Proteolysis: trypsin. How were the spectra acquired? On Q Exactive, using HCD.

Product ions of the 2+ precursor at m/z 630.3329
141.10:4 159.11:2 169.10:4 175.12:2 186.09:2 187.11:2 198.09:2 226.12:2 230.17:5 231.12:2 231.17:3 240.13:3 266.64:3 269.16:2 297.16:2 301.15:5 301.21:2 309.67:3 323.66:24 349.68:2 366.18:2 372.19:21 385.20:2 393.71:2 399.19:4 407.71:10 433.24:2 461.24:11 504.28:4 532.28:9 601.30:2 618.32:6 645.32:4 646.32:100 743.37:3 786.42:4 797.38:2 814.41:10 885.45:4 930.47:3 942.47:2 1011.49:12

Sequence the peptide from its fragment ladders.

The neutral mass calculated from the precursor m/z 630.3329 and charge 2+ is 1258.651 Da.

b series, N-terminal end first, starting from the mass of a proton (1.007):
b1 301.21: +300.20 = A with the terminal +229.16
b2 461.24: +160.03 = C(+57.02)
b3 532.28: +71.04 = A
b4 646.32: +114.04 = N
b5 743.37: +97.05 = P
b6 814.41: +71.04 = A
b7 885.45: +71.04 = A
b8 942.47: +57.02 = G
The last b ion falls 299.18 short of MH+ minus water, which corresponds to maybe L/I + W; order not shown

What the steps support is (+229.16)-AC(+57.02)ANPAAG<gap 299.18>; they leave the rest open.

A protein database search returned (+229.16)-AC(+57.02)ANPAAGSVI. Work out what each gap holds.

SVI weighs 299.185, for the gap of 299.18.
Total: 1258.654 Da calculated, 1258.651 Da from the precursor.

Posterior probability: 0.99
Assignments:
- 141.10: internal PA-CO
- 159.11: internal SV-CO
- 169.10: internal PA
- 186.09: internal AN
- 187.11: internal SV
- 230.17: whole tag
- 231.17: y2
- 240.13: internal PAA
- 297.16: internal PAAG
- 301.21: b1
- 433.24: a2
- 461.24: b2
- 504.28: a3
- 532.28: b3
- 618.32: a4
- 646.32: b4
- 743.37: b5
- 786.42: a6
- 797.38: b6-NH3
- 814.41: b6
- 885.45: b7
- 942.47: b8
- 1011.49: b9-H2O